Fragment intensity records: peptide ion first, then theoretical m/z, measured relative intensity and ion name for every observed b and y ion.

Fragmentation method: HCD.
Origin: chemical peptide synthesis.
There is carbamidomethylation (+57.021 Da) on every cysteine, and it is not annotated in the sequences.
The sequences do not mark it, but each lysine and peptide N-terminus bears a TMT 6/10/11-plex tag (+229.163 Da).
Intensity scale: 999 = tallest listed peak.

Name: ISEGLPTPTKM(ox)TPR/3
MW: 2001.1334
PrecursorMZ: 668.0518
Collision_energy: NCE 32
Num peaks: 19
175.119 190 y1
272.172 310 y2
343.254 410 b1
373.219 70 y3
430.286 100 b2
538.310 270 y7^2+
559.329 230 b3
616.350 519 b4
637.360 340 y9^2+
722.413 130 y11^2+
729.434 999 b5
741.950 110 b10^2+
786.935 40 y12^2+
815.468 60 b11^2+
830.451 270 y13^2+
865.992 70 b12^2+
927.535 240 b7
1075.613 150 y7
1273.714 100 y9

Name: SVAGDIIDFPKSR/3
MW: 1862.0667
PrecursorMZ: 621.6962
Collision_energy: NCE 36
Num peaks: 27
175.119 50 y1
317.202 60 b1
358.734 60 y4^2+
416.271 60 b2
432.269 999 y5^2+
487.308 50 b3
489.782 30 y6^2+
544.329 20 b4
546.324 20 y7^2+
602.866 220 y8^2+
659.356 390 b5
688.890 20 y10^2+
716.462 70 y4
724.409 40 y11^2+
772.440 140 b6
773.943 40 y12^2+
801.469 10 b11^2+
844.985 40 b12^2+
863.530 70 y5
885.524 30 b7
978.557 70 y6
1000.551 360 b8
1091.641 30 y7
1147.620 20 b9
1204.725 10 y8
1376.774 10 y10
1447.811 10 y11

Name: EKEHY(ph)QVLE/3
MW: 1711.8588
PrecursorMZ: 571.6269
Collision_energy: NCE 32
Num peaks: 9
148.060 184 y1
261.145 245 y2
423.260 61 b3^2+
491.790 306 b4^2+
613.305 367 b5^2+
677.334 999 b6^2+
677.834 653 y8^2+
726.868 836 b7^2+
783.410 122 b8^2+

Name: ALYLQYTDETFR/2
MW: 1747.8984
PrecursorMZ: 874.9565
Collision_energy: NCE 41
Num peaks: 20
175.119 549 y1
301.207 999 b1
322.187 140 y2
414.291 739 b2
423.235 290 y3
552.278 649 y4
577.355 779 b3
667.305 70 y5
668.314 10 y10^2+
690.439 360 b4
768.352 70 y6
818.497 330 b5
931.416 90 y7
981.561 60 b6
1059.474 70 y8
1082.608 20 b7
1172.558 90 y9
1197.635 50 b8
1335.622 80 y10
1448.706 40 y11

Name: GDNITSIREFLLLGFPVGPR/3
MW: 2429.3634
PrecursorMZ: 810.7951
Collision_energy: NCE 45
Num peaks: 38
175.119 295 y1
263.161 11 y5^2+
272.172 182 y2
329.193 261 y3
402.219 704 b2
428.262 79 y4
516.262 999 b3
525.314 431 y5
543.809 125 b8^2+
608.330 114 b9^2+
629.346 568 b4
672.383 102 y6
681.864 204 b10^2+
729.404 556 y7
730.393 624 b5
738.406 431 b11^2+
750.938 23 y13^2+
794.948 340 b12^2+
807.480 23 y14^2+
817.425 500 b6
842.488 454 y8
850.996 23 y15^2+
851.490 159 b13^2+
880.001 363 b14^2+
901.520 45 y16^2+
930.509 170 b7
953.535 45 b15^2+
955.572 375 y9
958.062 11 y17^2+
1015.083 91 y18^2+
1051.596 11 b17^2+
1068.656 227 y10
1072.597 11 y19^2+
1086.610 23 b8
1128.633 34 b19^2+
1215.725 227 y11
1344.767 193 y12
1758.995 23 b14

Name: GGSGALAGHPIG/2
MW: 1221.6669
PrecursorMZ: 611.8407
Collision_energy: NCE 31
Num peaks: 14
189.123 69 y2
286.176 999 y3
423.235 69 y4
468.749 34 y11^2+
469.256 999 b9^2+
480.257 34 y5
517.783 172 b10^2+
551.294 34 y6
559.304 103 b5
574.325 344 b11^2+
672.388 172 b6
743.425 241 b7
800.446 792 b8
937.505 586 b9

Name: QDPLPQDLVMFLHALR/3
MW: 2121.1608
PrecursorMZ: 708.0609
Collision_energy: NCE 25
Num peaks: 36
120.081 10 Imm-F
175.119 50 y1
248.653 30 y4^2+
288.203 40 y2
305.195 20 y5^2+
358.229 10 b1
359.240 90 y3
378.729 50 y6^2+
444.250 120 y7^2+
473.256 170 b2
493.784 70 y8^2+
496.299 200 y4
550.326 60 y9^2+
570.308 110 b3
607.839 20 y10^2+
609.383 160 y5
671.869 20 y11^2+
683.393 999 b4
720.395 519 y12^2+
756.452 250 y6
825.463 60 y14^2+
882.471 40 b13^2+
882.977 50 y15^2+
887.492 529 y7
908.504 30 b6
917.990 50 b14^2+
974.532 30 b15^2+
986.560 250 y8
1023.531 200 b7
1099.645 60 y9
1136.615 90 b8
1214.671 100 y10
1235.683 60 b9
1342.730 30 y11
1366.724 20 b10
1439.783 60 y12